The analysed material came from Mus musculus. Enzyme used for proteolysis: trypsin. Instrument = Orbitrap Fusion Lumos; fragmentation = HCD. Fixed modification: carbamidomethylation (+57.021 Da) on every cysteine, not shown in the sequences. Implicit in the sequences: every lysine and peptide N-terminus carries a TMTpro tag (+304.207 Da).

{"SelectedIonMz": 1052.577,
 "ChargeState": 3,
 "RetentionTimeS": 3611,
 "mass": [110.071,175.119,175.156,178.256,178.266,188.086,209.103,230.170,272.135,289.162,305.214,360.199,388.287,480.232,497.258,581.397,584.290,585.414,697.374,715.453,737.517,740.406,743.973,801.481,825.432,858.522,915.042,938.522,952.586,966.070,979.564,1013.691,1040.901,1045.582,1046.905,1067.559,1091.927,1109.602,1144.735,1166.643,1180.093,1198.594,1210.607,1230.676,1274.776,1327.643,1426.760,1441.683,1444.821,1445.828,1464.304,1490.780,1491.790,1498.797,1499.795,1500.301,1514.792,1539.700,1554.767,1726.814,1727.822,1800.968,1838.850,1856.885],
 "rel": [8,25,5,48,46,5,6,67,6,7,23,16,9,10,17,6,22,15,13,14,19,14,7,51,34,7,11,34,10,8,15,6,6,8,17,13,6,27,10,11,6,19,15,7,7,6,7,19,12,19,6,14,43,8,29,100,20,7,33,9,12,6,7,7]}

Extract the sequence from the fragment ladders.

From precursor m/z 1052.577 and charge 3+, the neutral mass comes to 3154.709 Da.

y ladder (C-terminus first), start = water + proton (19.018):
y1 175.119: +156.101 = R
y2 289.162: +114.043 = N
y3 360.199: +71.037 = A
y4 497.258: +137.059 = H
y5 584.290: +87.032 = S
y6 697.374: +113.084 = L/I
y7 825.432: +128.058 = Q
y8 938.522: +113.090 = L/I
y9 1067.559: +129.037 = E
y10 1198.594: +131.035 = M
y11 1327.643: +129.049 = E
y12 1441.683: +114.040 = N
y13 1554.767: +113.084 = L/I
y15 1726.814: +172.047 = perhaps D + G (order unknown)
From the final y ion to the full peptide (MH+): 1428.90 = a gap (residues unknown)

So far the sequence reads [1428.90][172.047]LNEMELQLSHANR, with masses in place of the unread parts. I and L are not distinguished.

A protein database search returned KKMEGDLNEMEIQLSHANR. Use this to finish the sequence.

1428.90 = (tmtpro)-K(tmtpro)K(tmtpro)ME (calculated 1428.894)
172.047 = GD (calculated 172.048)
Calculated mass 3154.705 Da; observed 3154.709 Da.

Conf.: firm
Assignments:
m/z 175.119: y1 +R
m/z 289.162: y2 +N
m/z 360.199: y3 +A
m/z 497.258: y4 +H
m/z 584.290: y5 +S
m/z 697.374: y6 +L
m/z 825.432: y7 +Q
m/z 938.522: y8 +I
m/z 1067.559: y9 +E
m/z 1198.594: y10 +M
m/z 1327.643: y11 +E
m/z 1441.683: y12 +N
m/z 1554.767: y13 +L
m/z 1726.814: y15 +GD
m/z 737.517: b1 +K
m/z 585.414: b2^2 +K
m/z 715.453: b4^2 +ME
m/z 801.481: b6^2 +GD
m/z 915.042: b8^2 +LN
m/z 979.564: b9^2 +E
m/z 1109.602: b11^2 +ME
m/z 272.135: y2-NH3
m/z 480.232: y4-NH3
m/z 1838.850: y16-NH3
m/z 1046.905: precursor-NH3^3
m/z 209.103: int HA
m/z 110.071: immonium H
m/z 305.214: cleaved tag
m/z 1727.822: y15 iso1